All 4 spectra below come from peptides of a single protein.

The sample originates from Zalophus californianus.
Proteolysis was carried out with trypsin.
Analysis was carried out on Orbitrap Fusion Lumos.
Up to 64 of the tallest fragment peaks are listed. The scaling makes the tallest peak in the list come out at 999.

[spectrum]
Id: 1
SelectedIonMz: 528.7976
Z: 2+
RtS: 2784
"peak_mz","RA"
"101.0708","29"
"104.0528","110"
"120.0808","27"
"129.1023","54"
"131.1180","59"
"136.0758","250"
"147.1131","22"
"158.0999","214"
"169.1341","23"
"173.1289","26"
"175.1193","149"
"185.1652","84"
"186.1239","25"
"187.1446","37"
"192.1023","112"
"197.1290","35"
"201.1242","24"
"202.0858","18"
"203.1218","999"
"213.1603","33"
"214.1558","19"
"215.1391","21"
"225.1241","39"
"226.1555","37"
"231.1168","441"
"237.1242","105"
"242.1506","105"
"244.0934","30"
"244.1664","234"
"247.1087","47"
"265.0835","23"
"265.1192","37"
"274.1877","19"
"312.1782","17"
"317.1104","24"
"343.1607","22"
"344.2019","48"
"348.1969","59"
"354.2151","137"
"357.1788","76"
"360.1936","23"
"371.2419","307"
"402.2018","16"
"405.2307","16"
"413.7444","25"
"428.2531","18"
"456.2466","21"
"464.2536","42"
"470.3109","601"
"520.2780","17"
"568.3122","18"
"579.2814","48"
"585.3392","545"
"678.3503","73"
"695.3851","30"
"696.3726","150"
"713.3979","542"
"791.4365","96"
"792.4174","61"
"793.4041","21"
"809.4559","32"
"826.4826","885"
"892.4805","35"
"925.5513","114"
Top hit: MVLQDVPVR (confidence 0.99)
Ion assignments:
mz,ion
175.1193,y1
274.1877,y2
371.2419,y3
470.3109,y4
585.3392,y5
713.3979,y6
826.4826,y7
413.7444,y7++
925.5513,y8
231.1168,b2
344.2019,b3
354.2151,y3-NH3
568.3122,y5-NH3
695.3851,y6-H2O
696.3726,y6-NH3
348.1969,y6-H2O++
809.4559,y7-NH3
405.2307,y7-NH3++
203.1218,a2
169.1341,int(VP-CO)
185.1652,int(VL-CO)
197.1290,int(VP)
213.1603,int(VL)
214.1558,int(LQ-CO)
242.1506,int(LQ)
244.0934,int(QD)
343.1607,int(QDV)
357.1788,int(LQD)
456.2466,int(VLQD)
101.0708,Imm-Q
104.0528,Imm-M

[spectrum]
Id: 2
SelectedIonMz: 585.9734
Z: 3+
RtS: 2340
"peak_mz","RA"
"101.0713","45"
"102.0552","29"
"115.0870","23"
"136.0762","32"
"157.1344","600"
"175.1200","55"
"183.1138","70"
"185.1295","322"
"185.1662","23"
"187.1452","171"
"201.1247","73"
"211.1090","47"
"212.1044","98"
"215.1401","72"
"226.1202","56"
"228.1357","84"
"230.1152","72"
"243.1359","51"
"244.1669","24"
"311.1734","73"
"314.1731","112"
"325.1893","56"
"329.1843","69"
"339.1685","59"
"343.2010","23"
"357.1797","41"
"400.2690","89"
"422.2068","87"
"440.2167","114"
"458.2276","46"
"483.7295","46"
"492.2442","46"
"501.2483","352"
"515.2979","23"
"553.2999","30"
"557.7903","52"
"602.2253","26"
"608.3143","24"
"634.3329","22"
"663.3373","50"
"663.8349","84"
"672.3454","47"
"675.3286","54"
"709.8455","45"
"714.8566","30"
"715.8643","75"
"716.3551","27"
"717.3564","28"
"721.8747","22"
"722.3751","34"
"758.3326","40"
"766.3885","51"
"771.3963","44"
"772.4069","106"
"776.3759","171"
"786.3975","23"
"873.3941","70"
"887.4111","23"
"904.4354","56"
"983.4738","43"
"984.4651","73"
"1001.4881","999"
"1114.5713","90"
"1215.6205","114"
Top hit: ALEVQTLPQTC[Carbamidomethyl]DRPK (confidence 0.99)
Ion assignments:
mz,ion
244.1669,y2
400.2690,y3
515.2979,y4
675.3286,y5
776.3759,y6
904.4354,y7
1001.4881,y8
501.2483,y8++
1114.5713,y9
557.7903,y9++
1215.6205,y10
608.3143,y10++
672.3454,y11++
721.8747,y12++
786.3975,y13++
185.1295,b2
314.1731,b3
887.4111,y7-NH3
983.4738,y8-H2O
984.4651,y8-NH3
492.2442,y8-H2O++
663.3373,y11-H2O++
663.8349,y11-NH3++
157.1344,a2
187.1452,int(TL-CO)
212.1044,int(QT-H2O)
215.1401,int(TL)
226.1202,int(PQ)
228.1357,int(VQ)
230.1152,int(QT)
243.1359,int(LE)
311.1734,int(VQT-H2O)
325.1893,int(QTL-H2O)
329.1843,int(VQT)
339.1685,int(EVQ-H2O)
343.2010,int(QTL)
357.1797,int(EVQ)
458.2276,int(EVQT)
602.2253,int(PQTC[Carbamidomethyl]D)
758.3326,int(PQTC[Carbamidomethyl]DR)
101.0713,Imm-Q
102.0552,Imm-E
722.3751,y12++ iso1

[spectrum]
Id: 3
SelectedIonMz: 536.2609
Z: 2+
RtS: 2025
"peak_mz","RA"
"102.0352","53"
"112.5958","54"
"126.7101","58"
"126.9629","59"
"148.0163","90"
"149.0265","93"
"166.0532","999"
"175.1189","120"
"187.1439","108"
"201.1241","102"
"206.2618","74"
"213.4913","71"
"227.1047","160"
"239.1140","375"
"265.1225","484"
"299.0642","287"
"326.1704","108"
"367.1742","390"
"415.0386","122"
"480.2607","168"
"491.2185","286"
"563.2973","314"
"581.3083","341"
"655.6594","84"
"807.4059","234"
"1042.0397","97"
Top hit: THQLTPEVM[Oxidation] (confidence 0.99)
Ion assignments:
mz,ion
166.0532,y1
265.1225,y2
491.2185,y4
239.1140,b2
367.1742,b3
480.2607,b4
581.3083,b5
807.4059,b7
201.1241,y2-CH4SO
563.2973,b5-H2O
227.1047,int(PE)
326.1704,int(PEV)

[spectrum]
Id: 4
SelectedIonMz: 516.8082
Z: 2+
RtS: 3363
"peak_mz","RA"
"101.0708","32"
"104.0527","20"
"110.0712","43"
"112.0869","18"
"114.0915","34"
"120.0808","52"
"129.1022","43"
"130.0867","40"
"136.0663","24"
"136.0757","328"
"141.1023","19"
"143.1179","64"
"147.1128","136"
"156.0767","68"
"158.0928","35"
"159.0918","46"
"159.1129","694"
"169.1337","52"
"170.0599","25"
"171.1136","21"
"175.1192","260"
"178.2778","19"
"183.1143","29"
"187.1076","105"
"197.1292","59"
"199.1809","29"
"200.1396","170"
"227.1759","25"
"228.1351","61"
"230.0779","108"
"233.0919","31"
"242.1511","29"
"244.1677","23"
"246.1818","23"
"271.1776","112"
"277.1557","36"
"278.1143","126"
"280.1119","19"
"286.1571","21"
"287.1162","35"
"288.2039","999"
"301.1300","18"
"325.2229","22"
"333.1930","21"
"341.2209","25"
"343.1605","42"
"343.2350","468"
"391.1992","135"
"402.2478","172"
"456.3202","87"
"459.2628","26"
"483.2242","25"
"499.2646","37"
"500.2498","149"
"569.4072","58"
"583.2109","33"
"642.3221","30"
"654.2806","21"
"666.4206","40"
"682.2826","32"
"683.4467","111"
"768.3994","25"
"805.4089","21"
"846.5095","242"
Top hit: SVYNLLPVK (confidence 0.99)
Ion assignments:
mz,ion
147.1128,y1
246.1818,y2
343.2350,y3
456.3202,y4
569.4072,y5
683.4467,y6
846.5095,y7
187.1076,b2
129.1022,y1-H2O
130.0867,y1-NH3
325.2229,y3-H2O
666.4206,y6-NH3
159.1129,a2
341.2209,int(NLL)
391.1992,int(YNL)
136.0757,Imm-Y

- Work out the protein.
  Alpha-2-macroglobulin (LOC113922167, A0A6J2D0A8).

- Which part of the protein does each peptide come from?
  SVYNLLPVK (617-625), THQLTPEVM (994-1002), ALEVQTLPQTCDRPK (1343-1357), MVLQDVPVR (1433-1441).

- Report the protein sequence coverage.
  3%, that is 42 of 1480 residues.